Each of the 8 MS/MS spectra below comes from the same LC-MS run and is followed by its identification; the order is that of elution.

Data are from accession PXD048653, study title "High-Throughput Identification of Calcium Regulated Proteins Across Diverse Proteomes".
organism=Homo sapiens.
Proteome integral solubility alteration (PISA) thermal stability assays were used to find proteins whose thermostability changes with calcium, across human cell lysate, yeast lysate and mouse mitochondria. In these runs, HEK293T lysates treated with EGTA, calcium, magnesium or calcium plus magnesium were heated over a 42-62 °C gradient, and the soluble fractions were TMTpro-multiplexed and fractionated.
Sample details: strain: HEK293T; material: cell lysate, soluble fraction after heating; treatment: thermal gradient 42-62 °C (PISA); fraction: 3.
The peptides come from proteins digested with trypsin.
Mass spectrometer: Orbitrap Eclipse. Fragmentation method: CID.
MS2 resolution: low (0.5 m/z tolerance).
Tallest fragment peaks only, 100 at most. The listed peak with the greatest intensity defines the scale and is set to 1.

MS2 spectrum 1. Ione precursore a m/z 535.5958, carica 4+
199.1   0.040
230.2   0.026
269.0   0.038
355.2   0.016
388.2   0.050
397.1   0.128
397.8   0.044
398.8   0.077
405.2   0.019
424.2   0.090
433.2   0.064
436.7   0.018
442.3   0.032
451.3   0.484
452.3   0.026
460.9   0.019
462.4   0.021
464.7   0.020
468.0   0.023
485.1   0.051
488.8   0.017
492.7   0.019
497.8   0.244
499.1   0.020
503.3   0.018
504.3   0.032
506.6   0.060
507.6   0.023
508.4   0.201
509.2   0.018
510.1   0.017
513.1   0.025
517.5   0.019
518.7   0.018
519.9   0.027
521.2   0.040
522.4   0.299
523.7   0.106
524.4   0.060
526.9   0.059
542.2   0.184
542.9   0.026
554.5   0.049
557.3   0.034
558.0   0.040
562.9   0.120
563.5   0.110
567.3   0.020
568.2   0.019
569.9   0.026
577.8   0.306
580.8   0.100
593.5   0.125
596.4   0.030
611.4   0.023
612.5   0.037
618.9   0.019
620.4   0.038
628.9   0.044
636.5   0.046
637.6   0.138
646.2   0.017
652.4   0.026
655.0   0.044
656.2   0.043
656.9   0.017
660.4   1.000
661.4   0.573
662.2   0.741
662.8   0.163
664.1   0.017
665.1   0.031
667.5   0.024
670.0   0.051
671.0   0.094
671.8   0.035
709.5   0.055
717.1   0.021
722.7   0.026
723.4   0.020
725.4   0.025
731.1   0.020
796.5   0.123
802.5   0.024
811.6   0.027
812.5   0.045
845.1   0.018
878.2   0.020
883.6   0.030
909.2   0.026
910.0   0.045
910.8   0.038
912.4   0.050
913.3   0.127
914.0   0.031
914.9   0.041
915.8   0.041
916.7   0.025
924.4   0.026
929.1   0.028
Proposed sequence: (+304.21)-YK(+304.21)DQIK(+304.21)K(+304.21)
Probability correct: 90%
Matched intensity: 10%
Marked peaks:
  451.3 y(1)
  562.9 y(4)^2
  508.4 b(3)^2
  452.3 y(1) 13C

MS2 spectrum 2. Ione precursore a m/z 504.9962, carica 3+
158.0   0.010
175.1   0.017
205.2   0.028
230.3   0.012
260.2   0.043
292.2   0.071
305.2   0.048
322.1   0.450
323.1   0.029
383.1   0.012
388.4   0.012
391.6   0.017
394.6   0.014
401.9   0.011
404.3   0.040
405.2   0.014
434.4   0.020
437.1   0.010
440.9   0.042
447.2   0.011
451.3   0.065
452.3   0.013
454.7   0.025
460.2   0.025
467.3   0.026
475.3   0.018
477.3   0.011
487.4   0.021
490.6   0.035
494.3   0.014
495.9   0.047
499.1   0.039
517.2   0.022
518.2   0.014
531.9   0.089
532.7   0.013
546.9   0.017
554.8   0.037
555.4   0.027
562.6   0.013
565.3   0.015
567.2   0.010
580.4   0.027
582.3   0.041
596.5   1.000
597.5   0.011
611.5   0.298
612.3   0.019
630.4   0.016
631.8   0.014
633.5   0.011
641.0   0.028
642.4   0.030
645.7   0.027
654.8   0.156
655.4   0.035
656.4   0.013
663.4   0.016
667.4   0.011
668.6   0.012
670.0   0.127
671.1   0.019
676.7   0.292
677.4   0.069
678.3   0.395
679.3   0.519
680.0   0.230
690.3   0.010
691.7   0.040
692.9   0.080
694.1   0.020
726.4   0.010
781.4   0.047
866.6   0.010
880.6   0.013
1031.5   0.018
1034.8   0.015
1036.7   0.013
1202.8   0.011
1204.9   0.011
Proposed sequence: (+304.21)-VLIK(+304.21)EFR
Probability correct: 98%
Matched intensity: 36%
Marked peaks:
  322.1 y(2)
  451.3 y(3)
  555.4 y(6)^2
  404.3 b(1)
  517.2 b(2)
  531.9 b(4)^2
  596.5 b(5)^2
  670.0 b(6)^2
  305.2 y(2)-NH3
  405.2 b(1) 13C
  452.3 y(3) 13C

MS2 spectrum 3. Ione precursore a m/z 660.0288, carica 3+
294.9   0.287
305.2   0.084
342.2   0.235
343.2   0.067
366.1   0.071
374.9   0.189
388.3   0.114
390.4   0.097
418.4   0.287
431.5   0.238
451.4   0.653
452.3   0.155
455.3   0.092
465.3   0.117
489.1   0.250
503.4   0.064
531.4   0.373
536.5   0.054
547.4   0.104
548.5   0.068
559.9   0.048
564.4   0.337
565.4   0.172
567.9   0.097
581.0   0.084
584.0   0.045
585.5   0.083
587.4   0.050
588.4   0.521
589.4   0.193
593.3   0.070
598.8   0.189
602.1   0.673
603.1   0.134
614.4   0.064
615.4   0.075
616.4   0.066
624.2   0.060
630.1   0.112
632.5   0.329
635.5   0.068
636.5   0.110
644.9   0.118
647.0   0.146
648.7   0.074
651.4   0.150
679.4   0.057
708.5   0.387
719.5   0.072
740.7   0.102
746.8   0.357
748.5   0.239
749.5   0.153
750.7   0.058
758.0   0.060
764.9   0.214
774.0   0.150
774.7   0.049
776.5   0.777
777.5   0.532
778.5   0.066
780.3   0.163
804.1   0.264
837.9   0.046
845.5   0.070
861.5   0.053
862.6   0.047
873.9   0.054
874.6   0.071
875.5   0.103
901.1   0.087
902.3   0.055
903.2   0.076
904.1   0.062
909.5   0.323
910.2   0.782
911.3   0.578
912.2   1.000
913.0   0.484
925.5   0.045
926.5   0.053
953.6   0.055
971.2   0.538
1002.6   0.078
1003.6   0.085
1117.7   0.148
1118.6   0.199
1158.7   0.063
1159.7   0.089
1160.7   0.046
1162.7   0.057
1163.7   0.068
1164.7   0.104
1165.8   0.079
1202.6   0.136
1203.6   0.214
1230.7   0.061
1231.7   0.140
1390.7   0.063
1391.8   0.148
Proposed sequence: (+304.21)-C(+57.02)VVLPEDLC(+57.02)HK(+304.21)
Probability correct: 99%
Matched intensity: 31%
Marked peaks:
  451.4 y(1)
  588.4 y(2)
  294.9 y(2)^2
  748.5 y(3)
  374.9 y(3)^2
  861.5 y(4)
  431.5 y(4)^2
  489.1 y(5)^2
  1202.6 y(7)
  602.1 y(7)^2
  465.3 b(1)
  564.4 b(2)
  776.5 b(4)
  1002.6 b(6)
  1117.7 b(7)
  1230.7 b(8)
  1390.7 b(9)
  764.9 b(10)^2
  536.5 a(2)
  635.5 a(3)
  452.3 y(1) 13C
  589.4 y(2) 13C

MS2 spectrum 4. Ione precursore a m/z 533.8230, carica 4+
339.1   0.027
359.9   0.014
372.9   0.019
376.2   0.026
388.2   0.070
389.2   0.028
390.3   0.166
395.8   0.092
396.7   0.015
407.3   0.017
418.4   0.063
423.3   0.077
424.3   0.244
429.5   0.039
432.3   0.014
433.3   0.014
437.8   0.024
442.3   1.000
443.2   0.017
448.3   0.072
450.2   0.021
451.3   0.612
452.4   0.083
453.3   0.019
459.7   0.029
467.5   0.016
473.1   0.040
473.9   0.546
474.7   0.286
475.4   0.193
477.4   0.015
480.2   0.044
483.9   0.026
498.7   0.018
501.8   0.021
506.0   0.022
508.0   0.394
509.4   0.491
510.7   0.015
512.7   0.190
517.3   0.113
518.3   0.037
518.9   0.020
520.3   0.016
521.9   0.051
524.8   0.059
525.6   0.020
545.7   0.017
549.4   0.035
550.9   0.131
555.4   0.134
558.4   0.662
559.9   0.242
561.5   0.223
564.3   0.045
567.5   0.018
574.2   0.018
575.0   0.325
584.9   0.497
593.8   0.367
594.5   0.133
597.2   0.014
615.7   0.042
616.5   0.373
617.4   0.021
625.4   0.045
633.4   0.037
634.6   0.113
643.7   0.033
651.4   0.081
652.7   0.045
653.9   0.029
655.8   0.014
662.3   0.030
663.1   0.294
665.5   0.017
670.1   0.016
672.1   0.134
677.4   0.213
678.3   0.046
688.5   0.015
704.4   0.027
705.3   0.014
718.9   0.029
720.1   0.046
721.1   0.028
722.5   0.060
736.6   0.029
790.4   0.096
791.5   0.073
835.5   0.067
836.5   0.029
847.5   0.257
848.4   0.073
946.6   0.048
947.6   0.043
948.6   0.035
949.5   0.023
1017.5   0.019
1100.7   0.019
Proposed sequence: (+304.21)-AWDIGVATMK(+304.21)K(+304.21)
Probability correct: 99%
Matched intensity: 51%
Marked peaks:
  451.3 y(1)
  508.0 y(3)^2
  558.4 y(4)^2
  593.8 y(5)^2
  672.1 y(7)^2
  376.2 b(1)
  677.4 b(3)
  790.4 b(4)
  395.8 b(4)^2
  847.5 b(5)
  424.3 b(5)^2
  946.6 b(6)
  473.9 b(6)^2
  509.4 b(7)^2
  559.9 b(8)^2
  634.6 y(6)-H2O^2
  663.1 y(7)-H2O^2
  550.9 b(8)-H2O^2
  616.5 b(9)-H2O^2
  452.4 y(1) 13C
  678.3 b(3) 13C
  848.4 b(5) 13C

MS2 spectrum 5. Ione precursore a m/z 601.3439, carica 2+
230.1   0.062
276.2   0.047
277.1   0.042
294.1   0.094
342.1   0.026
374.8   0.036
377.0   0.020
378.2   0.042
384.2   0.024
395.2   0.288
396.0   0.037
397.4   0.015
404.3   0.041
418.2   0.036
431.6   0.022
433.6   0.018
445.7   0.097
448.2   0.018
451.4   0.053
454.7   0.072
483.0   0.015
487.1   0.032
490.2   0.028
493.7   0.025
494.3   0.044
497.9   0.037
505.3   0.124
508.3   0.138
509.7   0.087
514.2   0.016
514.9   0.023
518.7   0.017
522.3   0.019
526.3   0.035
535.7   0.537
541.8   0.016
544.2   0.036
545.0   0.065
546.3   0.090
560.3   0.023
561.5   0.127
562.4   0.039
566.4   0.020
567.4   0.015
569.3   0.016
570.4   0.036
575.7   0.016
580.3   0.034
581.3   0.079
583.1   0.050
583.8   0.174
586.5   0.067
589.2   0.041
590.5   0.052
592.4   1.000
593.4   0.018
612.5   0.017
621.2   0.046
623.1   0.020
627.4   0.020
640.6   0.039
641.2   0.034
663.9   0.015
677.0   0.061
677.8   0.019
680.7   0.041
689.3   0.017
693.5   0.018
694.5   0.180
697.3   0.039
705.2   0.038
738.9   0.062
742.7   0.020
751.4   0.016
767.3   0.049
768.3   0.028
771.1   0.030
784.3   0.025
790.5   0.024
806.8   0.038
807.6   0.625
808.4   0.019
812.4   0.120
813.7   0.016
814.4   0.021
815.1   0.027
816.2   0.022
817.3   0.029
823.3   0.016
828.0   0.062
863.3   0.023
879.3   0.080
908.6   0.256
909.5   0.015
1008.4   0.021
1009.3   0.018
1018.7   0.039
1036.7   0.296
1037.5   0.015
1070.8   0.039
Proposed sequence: (+304.21)-LYLLTQM(+15.99)
Probability correct: 99%
Matched intensity: 47%
Marked peaks:
  294.1 y(2)
  395.2 y(3)
  508.3 y(4)
  418.2 b(1)
  581.3 b(2)
  694.5 b(3)
  807.6 b(4)
  908.6 b(5)
  1036.7 b(6)
  276.2 y(2)-H2O
  378.2 y(3)-NH3
  490.2 y(4)-H2O
  1018.7 b(6)-H2O
  592.4 precursor-H2O^2
  396.0 y(3) 13C
  808.4 b(4) 13C
  909.5 b(5) 13C
  1037.5 b(6) 13C

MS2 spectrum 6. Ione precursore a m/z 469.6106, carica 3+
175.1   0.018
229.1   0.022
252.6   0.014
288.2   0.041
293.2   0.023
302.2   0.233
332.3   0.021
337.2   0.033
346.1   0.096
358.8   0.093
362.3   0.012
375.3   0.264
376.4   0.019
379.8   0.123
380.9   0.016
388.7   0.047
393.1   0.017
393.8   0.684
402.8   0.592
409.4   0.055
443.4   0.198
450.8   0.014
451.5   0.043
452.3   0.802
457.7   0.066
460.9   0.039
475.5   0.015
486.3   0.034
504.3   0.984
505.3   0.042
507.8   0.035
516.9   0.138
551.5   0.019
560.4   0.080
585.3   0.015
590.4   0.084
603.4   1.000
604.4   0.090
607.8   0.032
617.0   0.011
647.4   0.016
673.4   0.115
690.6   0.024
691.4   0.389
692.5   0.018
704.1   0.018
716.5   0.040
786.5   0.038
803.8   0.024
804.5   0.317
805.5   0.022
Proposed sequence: (+304.21)-GLDTLVESIR
Probability correct: 99%
Matched intensity: 91%
Marked peaks:
  288.2 y(2)
  375.3 y(3)
  504.3 y(4)
  603.4 y(5)
  302.2 y(5)^2
  716.5 y(6)
  358.8 y(6)^2
  409.4 y(7)^2
  362.3 b(1)
  590.4 b(3)
  691.4 b(4)
  346.1 b(4)^2
  804.5 b(5)
  402.8 b(5)^2
  452.3 b(6)^2
  516.9 b(7)^2
  560.4 b(8)^2
  486.3 y(4)-H2O
  293.2 y(5)-H2O^2
  673.4 b(4)-H2O
  786.5 b(5)-H2O
  393.8 b(5)-H2O^2
  443.4 b(6)-H2O^2
  376.4 y(3) 13C
  505.3 y(4) 13C
  604.4 y(5) 13C
  692.5 b(4) 13C
  805.5 b(5) 13C

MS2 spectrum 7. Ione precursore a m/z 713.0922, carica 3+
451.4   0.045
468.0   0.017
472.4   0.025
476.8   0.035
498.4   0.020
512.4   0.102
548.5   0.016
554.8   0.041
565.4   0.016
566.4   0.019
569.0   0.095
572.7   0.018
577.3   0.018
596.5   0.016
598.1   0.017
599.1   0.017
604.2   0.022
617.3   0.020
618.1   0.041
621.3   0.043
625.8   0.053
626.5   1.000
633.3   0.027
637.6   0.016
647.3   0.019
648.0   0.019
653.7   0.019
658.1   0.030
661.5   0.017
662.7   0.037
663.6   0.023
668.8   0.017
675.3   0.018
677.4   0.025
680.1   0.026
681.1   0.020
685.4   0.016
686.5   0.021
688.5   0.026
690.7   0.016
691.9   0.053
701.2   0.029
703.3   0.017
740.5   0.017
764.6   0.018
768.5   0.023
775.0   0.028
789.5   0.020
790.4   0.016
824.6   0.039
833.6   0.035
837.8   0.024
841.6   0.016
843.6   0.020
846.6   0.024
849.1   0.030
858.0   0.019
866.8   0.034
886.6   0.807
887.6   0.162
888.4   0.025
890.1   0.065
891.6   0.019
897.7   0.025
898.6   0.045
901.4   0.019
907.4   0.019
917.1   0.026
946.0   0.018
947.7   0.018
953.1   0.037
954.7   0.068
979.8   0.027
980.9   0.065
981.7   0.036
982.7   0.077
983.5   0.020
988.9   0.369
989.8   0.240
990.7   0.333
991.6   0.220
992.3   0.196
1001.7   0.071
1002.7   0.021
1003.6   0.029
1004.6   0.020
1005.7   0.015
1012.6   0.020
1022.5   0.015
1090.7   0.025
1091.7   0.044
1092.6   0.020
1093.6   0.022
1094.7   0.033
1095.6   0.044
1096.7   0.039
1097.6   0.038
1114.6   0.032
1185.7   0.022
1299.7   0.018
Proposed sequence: (+304.21)-TK(+304.21)NALDPMSVLLAR
Probability correct: 99%
Matched intensity: 41%
Marked peaks:
  472.4 y(4)
  886.6 y(8)
  1001.7 y(9)
  1114.6 y(10)
  1185.7 y(11)
  512.4 b(4)^2
  569.0 b(5)^2
  626.5 b(6)^2
  833.6 b(10)^2
  890.1 b(11)^2
  887.6 y(8) 13C
  1002.7 y(9) 13C

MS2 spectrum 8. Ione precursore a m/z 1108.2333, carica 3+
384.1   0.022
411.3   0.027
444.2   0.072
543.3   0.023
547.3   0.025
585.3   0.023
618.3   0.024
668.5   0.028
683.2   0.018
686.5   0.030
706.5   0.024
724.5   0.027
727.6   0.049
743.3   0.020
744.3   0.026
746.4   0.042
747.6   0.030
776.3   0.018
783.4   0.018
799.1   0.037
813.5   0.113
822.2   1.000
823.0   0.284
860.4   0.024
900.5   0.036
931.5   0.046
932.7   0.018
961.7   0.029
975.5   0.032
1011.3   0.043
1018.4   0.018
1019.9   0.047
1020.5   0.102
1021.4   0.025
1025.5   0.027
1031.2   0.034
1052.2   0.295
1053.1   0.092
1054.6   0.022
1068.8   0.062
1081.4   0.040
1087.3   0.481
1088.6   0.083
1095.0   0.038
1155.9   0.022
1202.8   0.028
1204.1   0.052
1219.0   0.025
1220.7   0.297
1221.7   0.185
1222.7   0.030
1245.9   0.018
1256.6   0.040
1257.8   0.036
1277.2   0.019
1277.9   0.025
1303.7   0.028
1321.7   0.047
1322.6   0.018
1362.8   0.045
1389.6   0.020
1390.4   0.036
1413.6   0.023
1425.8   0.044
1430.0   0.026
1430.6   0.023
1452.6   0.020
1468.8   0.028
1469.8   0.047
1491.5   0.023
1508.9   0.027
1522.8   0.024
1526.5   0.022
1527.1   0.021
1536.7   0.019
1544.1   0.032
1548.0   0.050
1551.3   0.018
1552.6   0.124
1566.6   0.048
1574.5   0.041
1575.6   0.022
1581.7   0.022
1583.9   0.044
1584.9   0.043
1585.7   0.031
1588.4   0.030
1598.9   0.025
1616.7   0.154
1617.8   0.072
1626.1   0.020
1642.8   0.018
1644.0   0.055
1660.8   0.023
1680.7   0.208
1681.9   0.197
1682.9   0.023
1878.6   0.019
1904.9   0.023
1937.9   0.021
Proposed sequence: (+304.21)-ELAQNASSDTPM(+15.99)DPVTFIQTLPSDLRR
Probability correct: 99%
Matched intensity: 50%
Marked peaks:
  444.2 y(3)
  743.3 y(6)
  1642.8 y(14)
  822.2 y(14)^2
  1904.9 y(16)
  1052.2 y(18)^2
  547.3 b(2)
  618.3 b(3)
  746.4 b(4)
  860.4 b(5)
  931.5 b(6)
  1220.7 b(9)
  1321.7 b(10)
  1680.7 b(13)
  1087.3 b(8)-H2O
  1088.6 b(8)-NH3
  1303.7 b(10)-H2O
  932.7 b(6) 13C
  1221.7 b(9) 13C
  1322.6 b(10) 13C
  1681.9 b(13) 13C